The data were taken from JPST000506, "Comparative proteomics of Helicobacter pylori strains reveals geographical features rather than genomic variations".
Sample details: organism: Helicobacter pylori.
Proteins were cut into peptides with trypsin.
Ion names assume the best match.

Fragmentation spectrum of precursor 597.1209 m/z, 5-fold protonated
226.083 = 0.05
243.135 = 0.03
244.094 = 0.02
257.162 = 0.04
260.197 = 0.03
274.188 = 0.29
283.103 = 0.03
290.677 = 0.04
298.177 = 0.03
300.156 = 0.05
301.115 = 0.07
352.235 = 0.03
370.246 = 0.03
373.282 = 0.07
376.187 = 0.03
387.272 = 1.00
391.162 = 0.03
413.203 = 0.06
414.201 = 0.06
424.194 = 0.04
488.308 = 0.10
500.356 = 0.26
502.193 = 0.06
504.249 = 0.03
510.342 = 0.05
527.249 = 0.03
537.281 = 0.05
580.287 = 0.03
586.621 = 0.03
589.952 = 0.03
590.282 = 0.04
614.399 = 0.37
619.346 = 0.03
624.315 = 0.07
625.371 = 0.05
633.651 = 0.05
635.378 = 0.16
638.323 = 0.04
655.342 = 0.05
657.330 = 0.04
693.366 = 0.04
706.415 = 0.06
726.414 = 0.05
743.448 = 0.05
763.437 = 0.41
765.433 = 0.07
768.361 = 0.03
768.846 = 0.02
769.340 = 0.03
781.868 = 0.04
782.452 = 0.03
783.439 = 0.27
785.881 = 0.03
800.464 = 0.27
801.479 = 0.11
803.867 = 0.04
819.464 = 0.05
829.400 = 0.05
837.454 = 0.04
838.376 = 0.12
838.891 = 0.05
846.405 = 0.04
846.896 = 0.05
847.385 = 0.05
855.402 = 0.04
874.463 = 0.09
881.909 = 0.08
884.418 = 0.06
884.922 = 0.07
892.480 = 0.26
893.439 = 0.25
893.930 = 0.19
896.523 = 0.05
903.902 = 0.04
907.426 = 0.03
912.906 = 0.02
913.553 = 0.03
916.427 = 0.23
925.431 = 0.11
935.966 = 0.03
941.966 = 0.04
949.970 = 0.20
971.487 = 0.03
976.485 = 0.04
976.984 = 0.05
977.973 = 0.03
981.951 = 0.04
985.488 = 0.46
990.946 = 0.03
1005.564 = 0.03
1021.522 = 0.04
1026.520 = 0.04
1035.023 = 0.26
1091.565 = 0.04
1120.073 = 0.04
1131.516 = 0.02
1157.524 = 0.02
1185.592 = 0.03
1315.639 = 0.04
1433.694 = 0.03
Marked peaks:
- y2+ +VR, 274.19
- y3+ +L, 387.27
- y4+ +I, 500.36
- y5+ +N, 614.40
- y6+ +E, 743.45
- y7+ +G, 800.46
- y8+ +I, 913.55
- y13++, 706.42
- b3+ +SPL, 298.18
- b4+ +D, 413.20
- b5+ +N, 527.25
- b6+ +K, 655.34
- b12+, 1433.69
- b13++ +H, 785.88
- b14++ +S, 829.40
- b16++ +QI, 949.97
- b16+++, 633.65
- b17++ +A, 985.49
- b17+++, 657.33
- b18++ +V, 1035.02
- b19++ +I, 1091.57
- b20++ +G, 1120.07
- y2-NH3+, 257.16
- y3-NH3+, 370.25
- y6-NH3+, 726.41
- y7-H2O+, 782.45
- y7-NH3+, 783.44
- y8-NH3+, 896.52
- b6-NH3+, 638.32
- b15-H2O++, 884.42
- b15-NH3++, 884.92
- b17-H2O++, 976.49
- b17-NH3++, 976.98
- b18-NH3++, 1026.52
- internal EN-H2O, 226.08
- internal EN, 244.09
- internal GEN-H2O, 283.10
- internal IGE, 300.16
- internal GEN, 301.12
- internal IGEN, 414.20
Putative peptide: SPLDNKPFEEYLHSQIAVIGENILVR
How sure: 0.99
Modifications: none
Formula: C135H213N35O41
Theoretical neutral mass: 2980.5658 Da
Error: +0.8 ppm
Bonds covered: 16 of 25
Protein match: Elongation factor Ts (tsf, P55975)
Location: 116-141
Measured neutral mass: 2980.568 Da
Residues whose order the peaks leave open: S1-L3, P7-L12, Q15-I16, V25-R26
Likely also present: GVSAHQITTGEAC(cam)HLEASMIEGAFDLLK, charge 5, m/z 597.90; its peaks: y2+ 260.20, y3+ 373.28, y4+ 488.31, b6+ 580.29, y5+ 635.38, b7+ 693.37, y7+ 763.44, y8+ 892.48, y9+ 1005.56